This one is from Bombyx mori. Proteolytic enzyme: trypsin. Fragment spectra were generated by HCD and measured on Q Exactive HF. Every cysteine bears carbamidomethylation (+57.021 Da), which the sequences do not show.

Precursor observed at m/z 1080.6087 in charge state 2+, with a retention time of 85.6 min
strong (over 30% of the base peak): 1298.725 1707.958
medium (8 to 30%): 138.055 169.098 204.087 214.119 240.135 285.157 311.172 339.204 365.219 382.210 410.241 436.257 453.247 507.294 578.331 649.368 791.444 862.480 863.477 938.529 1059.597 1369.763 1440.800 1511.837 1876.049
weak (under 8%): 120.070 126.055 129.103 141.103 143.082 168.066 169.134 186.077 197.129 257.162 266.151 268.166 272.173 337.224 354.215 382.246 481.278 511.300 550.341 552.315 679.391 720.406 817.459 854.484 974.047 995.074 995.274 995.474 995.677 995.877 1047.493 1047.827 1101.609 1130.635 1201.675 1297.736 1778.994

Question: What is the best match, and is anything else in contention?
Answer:
  AAAAPAPVAAAPAAPVPSPAPAAPR | high

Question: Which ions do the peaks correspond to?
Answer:
* 141.10 = internal AP-CO
* 143.08 = b2
* 169.10 = internal AP
* 169.13 = internal PV-CO
* 197.13 = internal PV
* 214.12 = b3
* 240.14 = internal AAP
* 257.16 = a4
* 266.15 = internal PAP
* 268.17 = internal APV
* 272.17 = y2
* 285.16 = b4
* 311.17 = internal AAAP
* 339.20 = internal APVA
* 354.22 = a5
* 365.22 = internal PAPV
* 382.21 = b5
* 410.24 = internal PVAAA
* 436.26 = internal PAPVA
* 453.25 = b6
* 507.29 = internal PAPVAA
* 511.30 = y5
* 649.37 = b8
* 679.39 = y7
* 720.41 = b9
* 791.44 = b10
* 854.48 = y19^2
* 862.48 = b11
* 863.48 = y9
* 938.53 = y21^2
* 974.05 = y22^2
* 1059.60 = y11
* 1101.61 = b14
* 1130.64 = y12
* 1201.68 = y13
* 1297.74 = b16
* 1298.73 = y14
* 1369.76 = y15
* 1440.80 = y16
* 1511.84 = y17
* 1707.96 = y19
* 1778.99 = y20
* 1876.05 = y21

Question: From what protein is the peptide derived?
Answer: dihydrolipoyllysine-residue acetyltransferase (A0A8R2DPL8), residues 175 to 199; it is shared, with other genes numbering 1.

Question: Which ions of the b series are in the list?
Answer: b2, b3, b4, b5, b6, b8, b9, b10, b11, b14 and b16.